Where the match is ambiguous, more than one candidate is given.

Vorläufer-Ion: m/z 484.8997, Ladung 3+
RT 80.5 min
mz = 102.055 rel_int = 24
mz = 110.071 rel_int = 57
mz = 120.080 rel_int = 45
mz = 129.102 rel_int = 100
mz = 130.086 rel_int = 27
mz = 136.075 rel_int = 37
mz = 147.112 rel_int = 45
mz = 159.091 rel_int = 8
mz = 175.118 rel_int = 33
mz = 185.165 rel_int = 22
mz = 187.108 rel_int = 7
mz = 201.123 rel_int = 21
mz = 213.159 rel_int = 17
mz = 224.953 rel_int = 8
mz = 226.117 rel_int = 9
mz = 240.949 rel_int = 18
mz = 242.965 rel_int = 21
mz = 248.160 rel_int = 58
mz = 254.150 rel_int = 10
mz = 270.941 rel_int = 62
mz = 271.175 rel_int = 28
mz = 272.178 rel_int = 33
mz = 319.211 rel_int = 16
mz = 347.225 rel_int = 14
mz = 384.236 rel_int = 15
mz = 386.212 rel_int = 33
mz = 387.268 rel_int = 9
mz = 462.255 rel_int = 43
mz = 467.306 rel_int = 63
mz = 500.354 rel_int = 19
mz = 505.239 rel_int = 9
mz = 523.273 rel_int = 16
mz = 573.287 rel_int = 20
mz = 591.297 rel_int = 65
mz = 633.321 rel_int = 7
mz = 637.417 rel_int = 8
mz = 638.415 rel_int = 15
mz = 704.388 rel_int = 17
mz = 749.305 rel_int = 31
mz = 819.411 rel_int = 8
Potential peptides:
- NKFDEDLEDVTK - 99%
Mods: none
Formula: C62H97N15O25
Intensity explained: 47%
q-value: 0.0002
From protein: Pheromone-processing carboxypeptidase KEX1 (KEX1, P09620)
Taxon: Saccharomyces cerevisiae
Order not shown by the fragments: N1-D4
Labelled peaks:
- 102.055: E immonium
- 120.080: F immonium
- 129.102: y1-H2O
- 130.086: y1-NH3
- 147.112: y1
- 226.117: b2-NH3
- 248.160: y2
- 347.225: y3
- 462.255: y4
- 505.239: b4
- 573.287: y5-H2O
- 591.297: y5
- 704.388: y6
- 749.305: b6
- 819.411: y7

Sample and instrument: The sample analysed here came from Saccharomyces cerevisiae. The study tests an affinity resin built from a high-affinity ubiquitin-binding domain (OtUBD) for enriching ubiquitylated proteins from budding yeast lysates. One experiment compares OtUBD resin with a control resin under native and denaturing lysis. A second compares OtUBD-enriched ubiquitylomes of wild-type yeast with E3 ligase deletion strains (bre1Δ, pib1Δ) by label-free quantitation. Recorded for this sample: material: whole cell lysate, affinity pulldown eluate; medium: YPD; time: mid-exponential phase. Enzymatic digestion was performed using trypsin. Measured on Q Exactive.